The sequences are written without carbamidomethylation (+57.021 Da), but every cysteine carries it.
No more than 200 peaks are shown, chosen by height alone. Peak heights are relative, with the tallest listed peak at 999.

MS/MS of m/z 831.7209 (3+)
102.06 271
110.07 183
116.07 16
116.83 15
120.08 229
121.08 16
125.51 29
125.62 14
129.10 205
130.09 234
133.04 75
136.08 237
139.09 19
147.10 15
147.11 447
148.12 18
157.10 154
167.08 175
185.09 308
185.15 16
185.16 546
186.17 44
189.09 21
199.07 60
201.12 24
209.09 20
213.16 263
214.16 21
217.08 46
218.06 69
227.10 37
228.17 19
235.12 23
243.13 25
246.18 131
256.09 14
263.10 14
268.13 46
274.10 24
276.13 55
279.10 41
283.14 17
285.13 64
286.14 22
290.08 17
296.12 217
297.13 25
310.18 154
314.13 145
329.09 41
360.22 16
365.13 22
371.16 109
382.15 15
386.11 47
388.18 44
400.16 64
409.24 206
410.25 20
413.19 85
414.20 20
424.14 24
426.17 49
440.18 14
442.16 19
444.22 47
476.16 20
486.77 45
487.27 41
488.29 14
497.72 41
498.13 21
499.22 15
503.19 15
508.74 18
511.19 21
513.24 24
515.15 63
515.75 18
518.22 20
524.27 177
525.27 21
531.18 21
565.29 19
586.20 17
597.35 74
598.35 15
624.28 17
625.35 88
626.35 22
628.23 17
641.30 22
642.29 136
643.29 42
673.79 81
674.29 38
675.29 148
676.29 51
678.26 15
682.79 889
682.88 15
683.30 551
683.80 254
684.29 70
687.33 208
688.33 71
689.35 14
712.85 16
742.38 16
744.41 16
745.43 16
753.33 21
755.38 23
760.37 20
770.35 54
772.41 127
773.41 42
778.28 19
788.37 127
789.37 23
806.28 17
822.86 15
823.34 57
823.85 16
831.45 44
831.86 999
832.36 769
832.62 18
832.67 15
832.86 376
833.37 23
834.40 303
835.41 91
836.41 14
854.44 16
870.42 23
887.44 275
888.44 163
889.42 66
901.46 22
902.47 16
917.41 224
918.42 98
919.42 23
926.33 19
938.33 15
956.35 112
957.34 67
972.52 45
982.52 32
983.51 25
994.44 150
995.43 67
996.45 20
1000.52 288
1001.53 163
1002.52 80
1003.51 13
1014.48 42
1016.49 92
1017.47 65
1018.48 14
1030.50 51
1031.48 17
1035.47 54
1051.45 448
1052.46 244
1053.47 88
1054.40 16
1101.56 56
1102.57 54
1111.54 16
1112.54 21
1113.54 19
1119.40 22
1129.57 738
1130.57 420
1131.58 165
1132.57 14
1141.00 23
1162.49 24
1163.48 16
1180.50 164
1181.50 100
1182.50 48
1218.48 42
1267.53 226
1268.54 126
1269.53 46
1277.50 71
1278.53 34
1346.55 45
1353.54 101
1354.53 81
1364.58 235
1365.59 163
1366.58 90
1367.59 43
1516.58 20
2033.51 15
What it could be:
* LVFQHFDLEPSEGCFYDYVK 99%
Modified residues: only the fixed ones; Theoretical neutral mass: 2492.1358 Da; Precursor error: +2.0 ppm; Intensity explained: 68%; Order not shown by the fragments: L1-V2
What each peak is:
* 147.11 = y1
* 246.18 = y2
* 409.24 = y3
* 524.27 = y4
* 687.33 = y5
* 834.40 = y6
* 994.44 = y7
* 497.72 = y7(2+)
* 1051.45 = y8
* 1180.50 = y9
* 1267.53 = y10
* 1364.58 = y11
* 682.79 = y11(2+)
* 1141.00 = y18(2+)
* 213.16 = b2
* 360.22 = b3
* 488.29 = b4
* 625.35 = b5
* 772.41 = b6
* 887.44 = b7
* 444.22 = b7(2+)
* 1000.52 = b8
* 1129.57 = b9
* 565.29 = b9(2+)
* 129.10 = y1-H2O
* 130.09 = y1-NH3
* 228.17 = y2-H2O
* 1162.49 = y9-H2O
* 673.79 = y11-H2O(2+)
* 870.42 = b7-NH3
* 982.52 = b8-H2O
* 1112.54 = b9-NH3
* 712.85 = b12-H2O(2+)
* 185.16 = a2
* 597.35 = a5
* 157.10 = internal PS-CO
* 167.08 = internal PS-H2O
* 185.09 = internal PS
* 189.09 = internal SE-CO
* 199.07 = internal SE-H2O
* 209.09 = internal EP-H2O
* 217.08 = internal SE
* 218.06 = internal GC
* 227.10 = internal EP
* 243.13 = internal LE
* 263.10 = internal FD
* 274.10 = internal SEG
* 276.13 = internal FQ
* 279.10 = internal YD
* 285.13 = internal HF
* 296.12 = internal EPS-H2O
* 314.13 = internal EPS
* 365.13 = internal GCF
* 371.16 = internal PSEG
* 400.16 = internal HFD
* 413.19 = internal FQH
* 426.17 = internal FYD
* 442.16 = internal YDY
* 513.24 = internal HFDL
* 531.18 = internal PSEGC
* 678.26 = internal PSEGCF
* 102.06 = immonium E
* 110.07 = immonium H
* 120.08 = immonium F
* 133.04 = immonium C(cam)
* 136.08 = immonium Y
* 121.08 = immonium F M+1
* 148.12 = y1 M+1
* 186.17 = a2 M+1
* 214.16 = b2 M+1
* 286.14 = internal HF M+1
* 297.13 = internal EPS-H2O M+1
* 410.25 = y3 M+1
* 414.20 = internal FQH M+1
* 525.27 = y4 M+1
* 598.35 = a5 M+1
* 626.35 = b5 M+1
* 674.29 = y11-H2O(2+) M+1
* 683.30 = y11(2+) M+1
* 683.80 = y11(2+) M+2
* 684.29 = y11(2+) M+3
* 688.33 = y5 M+1
* 773.41 = b6 M+1
* 835.41 = y6 M+1
* 836.41 = y6 M+2
* 888.44 = b7 M+1
* 995.43 = y7 M+1
* 1001.53 = b8 M+1
* 1052.46 = y8 M+1
* 1053.47 = y8 M+2
* 1113.54 = b9-NH3 M+1
* 1130.57 = b9 M+1
* 1131.58 = b9 M+2
* 1163.48 = y9-H2O M+1
* 1181.50 = y9 M+1
* 1182.50 = y9 M+2
* 1268.54 = y10 M+1
* 1365.59 = y11 M+1

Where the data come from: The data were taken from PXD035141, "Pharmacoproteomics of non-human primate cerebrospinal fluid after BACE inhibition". Organism: Macaca mulatta. Sample details: material: cerebrospinal fluid. The protein sample was treated with trypsin for digestion. For these measurements the instrument was Q Exactive and fragmentation was done by HCD.